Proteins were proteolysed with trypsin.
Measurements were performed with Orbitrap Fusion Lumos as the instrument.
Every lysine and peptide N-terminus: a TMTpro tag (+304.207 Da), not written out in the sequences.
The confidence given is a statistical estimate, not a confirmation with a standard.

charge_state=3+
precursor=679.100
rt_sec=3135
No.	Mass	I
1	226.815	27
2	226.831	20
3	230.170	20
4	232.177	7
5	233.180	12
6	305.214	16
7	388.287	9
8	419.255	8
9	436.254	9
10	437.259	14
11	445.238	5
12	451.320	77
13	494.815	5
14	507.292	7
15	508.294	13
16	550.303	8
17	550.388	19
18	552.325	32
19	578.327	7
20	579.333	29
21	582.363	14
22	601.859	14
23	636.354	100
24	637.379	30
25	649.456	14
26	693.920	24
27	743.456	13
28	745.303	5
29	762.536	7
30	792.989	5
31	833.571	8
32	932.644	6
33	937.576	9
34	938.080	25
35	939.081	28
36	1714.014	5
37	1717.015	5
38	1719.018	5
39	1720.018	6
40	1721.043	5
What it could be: {"NHKDVAIVVK": "secure, 99%"}
Calculated monoisotopic mass: 2034.2771 Da | Explained intensity: 41% | Backbone bonds with an ion: 8 of 9 | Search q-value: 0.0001
Annotated peaks: {"451.32": "y1", "552.33": "b4 2+", "637.38": "b6 2+", "693.92": "b7 2+", "550.39": "y2", "305.21": "cleaved tag", "649.46": "y3", "601.86": "b5 2+", "743.46": "b8 2+", "419.26": "b1", "833.57": "y5", "762.54": "y4", "932.64": "y6", "792.99": "b9 2+", "494.82": "b3 2+"}